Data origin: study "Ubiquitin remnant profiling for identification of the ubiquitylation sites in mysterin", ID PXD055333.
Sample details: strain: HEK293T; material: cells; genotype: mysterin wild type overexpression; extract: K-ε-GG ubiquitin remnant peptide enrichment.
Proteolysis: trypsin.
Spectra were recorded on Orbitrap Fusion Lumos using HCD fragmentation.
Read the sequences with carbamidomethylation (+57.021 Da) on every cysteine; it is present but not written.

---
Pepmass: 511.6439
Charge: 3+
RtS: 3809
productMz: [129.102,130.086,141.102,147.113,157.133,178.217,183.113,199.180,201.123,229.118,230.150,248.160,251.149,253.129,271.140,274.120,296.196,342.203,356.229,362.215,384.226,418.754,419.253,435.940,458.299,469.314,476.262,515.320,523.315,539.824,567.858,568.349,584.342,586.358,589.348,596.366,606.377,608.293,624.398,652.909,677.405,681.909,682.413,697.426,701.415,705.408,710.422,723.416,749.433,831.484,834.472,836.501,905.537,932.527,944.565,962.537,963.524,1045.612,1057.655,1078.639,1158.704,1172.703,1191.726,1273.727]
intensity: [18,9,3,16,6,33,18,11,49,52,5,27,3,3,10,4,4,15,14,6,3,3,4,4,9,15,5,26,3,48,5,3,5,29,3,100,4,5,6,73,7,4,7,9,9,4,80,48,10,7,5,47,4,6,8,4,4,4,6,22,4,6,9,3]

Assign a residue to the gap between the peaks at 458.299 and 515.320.
The residue mass of glycine (G) is 57.021, which matches the gap of 57.021.

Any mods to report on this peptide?
Yes. Modification(s): a diglycine remnant of ubiquitin on K5.

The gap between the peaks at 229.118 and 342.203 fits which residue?
The distance between the peaks is 113.085, which fits the residue mass of leucine or isoleucine (L/I), 113.084.

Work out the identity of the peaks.
147.113  y1
248.160  y2
458.299  y4
515.320  y5
586.358  y6
723.416  y7
362.215  y7++
836.501  y8
418.754  y8++
1078.639  y9
539.824  y9++
1191.726  y10
596.366  y10++
652.909  y11++
710.422  y12++
229.118  b2
342.203  b3
697.426  b5
129.102  y1-H2O
130.086  y1-NH3
230.150  y2-H2O
568.349  y6-H2O
705.408  y7-H2O
701.415  y12-H2O++
201.123  a2
251.149  internal-IH
356.229  internal-LK(+114.04)
469.314  internal-ILK(+114.04)
584.342  internal-DILK(+114.04)
606.377  internal-LK(+114.04)IH

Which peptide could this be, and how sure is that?
#1 LDILK(+114.04)IHAGPITK [confident, 99%]

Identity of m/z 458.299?
Identity of m/z 458.299: y4 - the last 4 residues (PITK), charge 1+.

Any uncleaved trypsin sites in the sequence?
Zero.